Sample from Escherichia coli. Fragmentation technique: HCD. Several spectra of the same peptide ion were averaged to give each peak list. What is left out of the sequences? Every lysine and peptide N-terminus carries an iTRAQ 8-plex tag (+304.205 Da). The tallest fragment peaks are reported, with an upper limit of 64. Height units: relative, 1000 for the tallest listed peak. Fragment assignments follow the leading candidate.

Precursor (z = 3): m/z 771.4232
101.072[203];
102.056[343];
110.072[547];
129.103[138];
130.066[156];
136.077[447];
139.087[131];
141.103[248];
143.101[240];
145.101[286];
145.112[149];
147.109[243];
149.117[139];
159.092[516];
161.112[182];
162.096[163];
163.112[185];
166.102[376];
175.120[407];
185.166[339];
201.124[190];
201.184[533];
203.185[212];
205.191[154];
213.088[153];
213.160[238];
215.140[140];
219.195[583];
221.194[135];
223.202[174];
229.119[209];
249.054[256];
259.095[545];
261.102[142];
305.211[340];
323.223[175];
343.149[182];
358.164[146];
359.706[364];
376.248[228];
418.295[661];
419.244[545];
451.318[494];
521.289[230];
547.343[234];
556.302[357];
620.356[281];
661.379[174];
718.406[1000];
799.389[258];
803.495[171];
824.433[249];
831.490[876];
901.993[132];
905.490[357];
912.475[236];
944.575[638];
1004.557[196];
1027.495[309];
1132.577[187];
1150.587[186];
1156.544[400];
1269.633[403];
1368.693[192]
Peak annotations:
y1 175.12
y3 419.24
y4 556.30
y6 799.39
y7 912.48
y8 1027.50
y9 1156.54
y10 1269.63
y11 1368.69
b1 418.30
b2 547.34
b3 661.38
b4 718.41
b5 831.49
b6 944.58
a5 803.50
internal LED 358.16
Imm-E 102.06
Imm-H 110.07
whole tag 305.21
Proposed sequence: IENGILVLEDINEHPFR
Est. probability: 99%
Runners-up: nothing close
Chemical formula: C97[13C]7H166N27[15N]O31
Calculated mass: 2311.2479 Da
Protein match: Murein tetrapeptide carboxypeptidase (ldcA, P76008)
Location: 192-208
Taxon: Escherichia coli